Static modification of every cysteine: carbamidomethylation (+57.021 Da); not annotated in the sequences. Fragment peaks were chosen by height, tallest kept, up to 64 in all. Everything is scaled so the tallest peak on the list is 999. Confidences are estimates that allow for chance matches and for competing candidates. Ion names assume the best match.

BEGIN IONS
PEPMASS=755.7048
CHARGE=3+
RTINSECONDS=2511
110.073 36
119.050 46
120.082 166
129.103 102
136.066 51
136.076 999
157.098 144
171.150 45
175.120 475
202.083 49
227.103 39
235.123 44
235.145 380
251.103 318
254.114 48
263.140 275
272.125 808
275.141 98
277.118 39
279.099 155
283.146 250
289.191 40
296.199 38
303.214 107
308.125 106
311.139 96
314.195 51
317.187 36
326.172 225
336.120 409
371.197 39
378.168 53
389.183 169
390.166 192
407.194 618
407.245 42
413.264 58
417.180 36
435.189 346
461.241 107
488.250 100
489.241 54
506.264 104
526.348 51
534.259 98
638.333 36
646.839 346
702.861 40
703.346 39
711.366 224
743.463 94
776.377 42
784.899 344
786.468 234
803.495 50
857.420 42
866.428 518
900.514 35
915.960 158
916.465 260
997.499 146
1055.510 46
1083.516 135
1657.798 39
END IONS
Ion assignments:
| m/z | ion |
|---|---|
| 175.120 | y1 +R |
| 803.495 | y6 |
| 646.839 | y11^2 |
| 711.366 | y12^2 +E |
| 784.899 | y13^2 +F |
| 866.428 | y14^2 +Y |
| 915.960 | y15^2 +V |
| 997.499 | y16^2 +Y |
| 1083.516 | y18^2 +GD |
| 157.098 | b2 +VG |
| 272.125 | b3 +D |
| 435.189 | b4 +Y |
| 534.259 | b5 +V |
| 314.195 | y2-NH3 |
| 413.264 | y3-NH3 |
| 526.348 | y4-NH3 |
| 786.468 | y6-NH3 |
| 900.514 | y7-NH3 |
| 638.333 | y11-NH3^2 |
| 776.377 | y13-NH3^2 |
| 857.420 | y14-H2O^2 |
| 254.114 | b3-H2O |
| 417.180 | b4-H2O |
| 129.103 | a2 |
| 407.194 | a4 |
| 506.264 | a5 |
| 202.083 | internal NS |
| 235.145 | internal YV-CO |
| 251.103 | internal DY-CO |
| 263.140 | internal YV |
| 277.118 | internal FE |
| 279.099 | internal DY |
| 283.146 | internal YF-CO |
| 311.139 | internal YF |
| 336.120 | internal GDY |
| 378.168 | internal DYV |
| 488.250 | internal NPYL |
| 120.082 | imm. F |
| 136.076 | imm. Y |
| 916.465 | y15^2 iso1 |
Possible identities:
- VGDYVYFENSSSNPYLVRR, 99%
Mods: none
Mass error: +2.8 ppm
Intensity explained: 83%
Cleavages seen: 10 of 18
Organism: Homo sapiens
Order not shown by the fragments: N9-N13, P14-R18

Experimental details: The sample was taken from Homo sapiens. The protein sample was treated with trypsin for digestion. Fragmentation technique: HCD.